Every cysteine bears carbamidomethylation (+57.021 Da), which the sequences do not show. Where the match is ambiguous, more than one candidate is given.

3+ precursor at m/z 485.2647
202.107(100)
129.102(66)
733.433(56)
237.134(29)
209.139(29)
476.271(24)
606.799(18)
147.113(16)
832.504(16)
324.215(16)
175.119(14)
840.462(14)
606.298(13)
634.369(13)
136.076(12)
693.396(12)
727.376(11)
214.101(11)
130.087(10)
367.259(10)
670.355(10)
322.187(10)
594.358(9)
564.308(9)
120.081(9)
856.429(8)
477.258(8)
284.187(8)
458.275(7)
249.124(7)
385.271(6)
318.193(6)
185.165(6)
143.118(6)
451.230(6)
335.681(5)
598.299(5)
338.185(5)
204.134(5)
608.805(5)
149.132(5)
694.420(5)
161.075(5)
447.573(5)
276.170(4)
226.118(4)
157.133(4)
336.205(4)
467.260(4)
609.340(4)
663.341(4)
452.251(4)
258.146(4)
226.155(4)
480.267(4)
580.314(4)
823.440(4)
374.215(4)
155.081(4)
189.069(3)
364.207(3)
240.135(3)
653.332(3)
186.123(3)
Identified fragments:
y1 175.119
y2 322.187
y3 451.230
y3++ 226.118
y4 564.308
y5 727.376
y6 856.429
y9++ 606.799
y10+++ 447.573
b6++ 364.207
y9-NH3++ 598.299
Imm-F 120.081
Imm-Y 136.076
Peptide: LKNNKEYLEFR (prob. 98%)
Modifications: none
Formula: C66H104N18O19
Monoisotopic mass: 1452.7725 Da
Mass error: -0.2 ppm
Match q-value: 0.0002
Species: Homo sapiens
Neutral mass: 1452.772 Da
Another precursor seems to contribute: HVVFIAQR, 2+, precursor 485.28. Ions: b2 237.134, b3 336.205, y3 374.215, y5 634.369, y6 733.433, y7 832.504

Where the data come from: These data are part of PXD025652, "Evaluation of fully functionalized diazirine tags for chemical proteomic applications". Organism: Homo sapiens. The enzyme used for digestion was trypsin. Fragmentation by HCD; spectra measured on Orbitrap Fusion Lumos.